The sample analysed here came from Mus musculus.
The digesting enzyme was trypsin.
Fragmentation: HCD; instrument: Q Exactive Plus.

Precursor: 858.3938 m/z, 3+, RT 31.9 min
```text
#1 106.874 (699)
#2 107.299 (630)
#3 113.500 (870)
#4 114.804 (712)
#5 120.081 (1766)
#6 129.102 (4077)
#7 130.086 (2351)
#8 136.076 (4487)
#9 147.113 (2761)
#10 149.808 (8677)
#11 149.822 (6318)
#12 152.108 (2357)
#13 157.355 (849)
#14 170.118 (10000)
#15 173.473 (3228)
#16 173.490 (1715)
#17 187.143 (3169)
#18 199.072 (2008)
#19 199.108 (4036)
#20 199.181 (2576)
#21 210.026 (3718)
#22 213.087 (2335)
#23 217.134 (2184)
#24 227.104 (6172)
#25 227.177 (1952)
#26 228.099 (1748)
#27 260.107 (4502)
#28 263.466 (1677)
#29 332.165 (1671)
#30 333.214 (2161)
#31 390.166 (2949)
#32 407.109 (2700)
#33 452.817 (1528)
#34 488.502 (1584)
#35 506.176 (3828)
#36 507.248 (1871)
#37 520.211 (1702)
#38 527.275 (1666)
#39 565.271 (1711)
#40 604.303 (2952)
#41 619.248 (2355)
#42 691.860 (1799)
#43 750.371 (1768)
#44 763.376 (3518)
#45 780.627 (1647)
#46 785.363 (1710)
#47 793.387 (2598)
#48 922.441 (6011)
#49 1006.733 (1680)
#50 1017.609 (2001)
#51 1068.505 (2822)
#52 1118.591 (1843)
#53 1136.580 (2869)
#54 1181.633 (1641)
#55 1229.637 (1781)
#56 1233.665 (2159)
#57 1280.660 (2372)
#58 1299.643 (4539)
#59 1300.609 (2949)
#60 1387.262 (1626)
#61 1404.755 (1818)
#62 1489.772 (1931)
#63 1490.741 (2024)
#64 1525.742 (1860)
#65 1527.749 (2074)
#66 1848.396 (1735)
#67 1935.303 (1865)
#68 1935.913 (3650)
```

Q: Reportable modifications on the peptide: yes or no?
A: Yes, report carbamidomethylation on C2 and hydroxyisobutyrylation on K13.

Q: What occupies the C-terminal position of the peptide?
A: Lysine, i.e. K.

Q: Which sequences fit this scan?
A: VC(+57.02)MDLNDTVPEYK(+86.04)ETTEESVK - strong

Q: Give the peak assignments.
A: y8 = 922.441 | y10 = 1299.643 | b2 = 260.107 | imm. Y = 136.076 | y1-H2O = 129.102 | b4 = 506.176 | y12++ = 763.376 | internal PEYK(+86.04) = 604.303 | internal PEY = 390.166 | y9 = 1136.580 | y1 = 147.113 | internal C(+57.02)MD = 407.109 | y7 = 793.387 | b5 = 619.248 | y1-NH3 = 130.086 | y3 = 333.214 | internal EYK(+86.04) = 507.248 | y12 = 1525.742